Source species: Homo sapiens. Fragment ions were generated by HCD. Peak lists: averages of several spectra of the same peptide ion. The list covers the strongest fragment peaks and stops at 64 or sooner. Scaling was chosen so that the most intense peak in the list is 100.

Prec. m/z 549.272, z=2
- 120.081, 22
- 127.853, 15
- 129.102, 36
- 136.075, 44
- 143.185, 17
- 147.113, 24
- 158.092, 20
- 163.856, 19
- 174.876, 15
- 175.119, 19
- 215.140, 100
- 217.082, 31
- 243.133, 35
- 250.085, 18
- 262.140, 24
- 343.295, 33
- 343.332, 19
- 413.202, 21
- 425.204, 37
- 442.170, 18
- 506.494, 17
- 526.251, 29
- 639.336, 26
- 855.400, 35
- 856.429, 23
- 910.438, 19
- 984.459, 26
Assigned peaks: 147.113 y1, 262.140 y2, 425.204 y3, 526.251 y4, 639.336 y5, 855.400 y7, 984.459 y8, 243.133 b2, 129.102 y1-H2O, 215.140 a2, 217.082 ES internal, 136.075 Y immonium
First choice: LESEITYDK
Confidence in the match: confident, 99%
Alternatives: none found
Modifications: none
Chemical formula: C48H76N10O19
Calculated monoisotopic mass: 1096.5288 Da
Share of listed intensity explained: 60%
Cleavages seen: 7 of 8
From protein: Plasminogen activator inhibitor 2 (SERPINB2, P05120)
Residues: 282-290
Stretches of unproven order: S3-E4